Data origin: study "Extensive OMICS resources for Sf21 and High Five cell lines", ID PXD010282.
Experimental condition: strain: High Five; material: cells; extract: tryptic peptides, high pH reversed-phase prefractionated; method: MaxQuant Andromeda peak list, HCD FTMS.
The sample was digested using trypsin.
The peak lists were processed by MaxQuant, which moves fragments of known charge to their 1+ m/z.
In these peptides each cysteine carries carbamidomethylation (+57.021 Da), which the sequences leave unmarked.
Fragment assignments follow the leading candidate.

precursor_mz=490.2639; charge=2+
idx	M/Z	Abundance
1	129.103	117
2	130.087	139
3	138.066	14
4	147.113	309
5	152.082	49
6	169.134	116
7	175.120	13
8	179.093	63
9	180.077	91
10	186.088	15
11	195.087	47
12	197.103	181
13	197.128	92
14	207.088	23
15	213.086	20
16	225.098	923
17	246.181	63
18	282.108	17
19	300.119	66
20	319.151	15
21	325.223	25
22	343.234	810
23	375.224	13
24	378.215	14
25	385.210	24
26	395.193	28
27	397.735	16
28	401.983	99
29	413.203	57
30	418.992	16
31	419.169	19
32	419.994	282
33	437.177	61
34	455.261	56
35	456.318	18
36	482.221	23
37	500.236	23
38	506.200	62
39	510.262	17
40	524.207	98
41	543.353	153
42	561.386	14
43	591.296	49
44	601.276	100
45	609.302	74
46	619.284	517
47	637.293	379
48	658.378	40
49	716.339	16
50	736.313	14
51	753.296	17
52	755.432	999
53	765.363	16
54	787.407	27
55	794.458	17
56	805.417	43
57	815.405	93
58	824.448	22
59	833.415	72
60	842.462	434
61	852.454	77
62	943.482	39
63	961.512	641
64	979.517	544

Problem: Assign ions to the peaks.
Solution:
  147.11 y1 +K
  246.18 y2 +V
  343.23 y3 +P
  456.32 y4 +L
  543.35 y5 +S
  658.38 y6 +D
  755.43 y7 +P
  378.22 y7^2
  842.46 y8 +S
  225.10 b2 +HS
  437.18 b4 +PD
  524.21 b5 +S
  637.29 b6 +L
  319.15 b6^2
  833.42 b8 +PV
  129.10 y1-H2O
  130.09 y1-NH3
  325.22 y3-H2O
  824.45 y8-H2O
  207.09 b2-H2O
  419.17 b4-H2O
  506.20 b5-H2O
  619.28 b6-H2O
  716.34 b7-H2O
  815.41 b8-H2O
  197.10 a2
  609.30 a6
  805.42 a8
  979.52 prec
  169.13 int PV-CO
  197.13 int PV
  213.09 int PD
  282.11 int SPD-H2O
  300.12 int SPD
  413.20 int PDSL

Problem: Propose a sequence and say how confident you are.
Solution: HSPDSLPVK (confident, 99%)